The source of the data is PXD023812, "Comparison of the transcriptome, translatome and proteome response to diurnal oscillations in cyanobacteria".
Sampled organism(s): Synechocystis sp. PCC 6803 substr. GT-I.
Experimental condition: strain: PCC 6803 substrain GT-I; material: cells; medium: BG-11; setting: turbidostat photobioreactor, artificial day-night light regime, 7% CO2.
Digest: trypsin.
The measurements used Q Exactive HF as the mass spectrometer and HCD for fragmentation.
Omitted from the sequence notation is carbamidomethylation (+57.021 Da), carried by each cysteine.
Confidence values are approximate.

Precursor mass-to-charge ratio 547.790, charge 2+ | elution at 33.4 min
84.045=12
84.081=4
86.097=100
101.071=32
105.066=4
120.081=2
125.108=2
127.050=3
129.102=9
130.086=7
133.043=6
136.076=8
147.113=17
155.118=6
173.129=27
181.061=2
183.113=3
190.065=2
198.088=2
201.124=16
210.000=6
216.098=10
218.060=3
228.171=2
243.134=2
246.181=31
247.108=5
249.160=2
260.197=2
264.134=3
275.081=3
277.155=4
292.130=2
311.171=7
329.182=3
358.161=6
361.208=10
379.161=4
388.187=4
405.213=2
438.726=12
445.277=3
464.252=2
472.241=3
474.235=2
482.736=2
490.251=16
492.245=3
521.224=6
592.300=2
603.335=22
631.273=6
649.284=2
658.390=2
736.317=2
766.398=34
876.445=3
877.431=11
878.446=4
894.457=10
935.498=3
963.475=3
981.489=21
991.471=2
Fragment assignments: 147.113 y(1); 246.181 y(2); 361.208 y(3); 490.251 y(4); 603.335 y(5); 766.398 y(6); 894.457 y(7); 981.489 y(8); 201.124 b(2); 329.182 b(3); 492.245 b(4); 129.102 y(1)-H2O; 130.086 y(1)-NH3; 228.171 y(2)-H2O; 472.241 y(4)-H2O; 876.445 y(7)-H2O; 877.431 y(7)-NH3; 438.726 y(7)-H2O 2+; 963.475 y(8)-H2O; 482.736 y(8)-NH3 2+; 183.113 b(2)-H2O; 311.171 b(3)-H2O; 474.235 b(4)-H2O; 173.129 a(2); 464.252 a(4); 198.088 internal SQ-H2O; 216.098 internal SQ; 243.134 internal LE; 249.160 internal YL-CO; 264.134 internal QY-CO; 277.155 internal YL; 292.130 internal QY; 358.161 internal LED; 379.161 internal SQY; 405.213 internal QYL; 521.224 internal YLED; 84.045 imm. E-H2O; 84.081 imm. K-NH3; 86.097 imm. L/I; 101.071 imm. Q; 136.076 imm. Y
Sequence: LSQYLEDVK (prob. 99%)
Explained intensity: 86%
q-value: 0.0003
Source protein: Slr0105 protein (slr0105, Q55876)
Neutral mass: 1093.565 Da
Order not shown by the fragments: none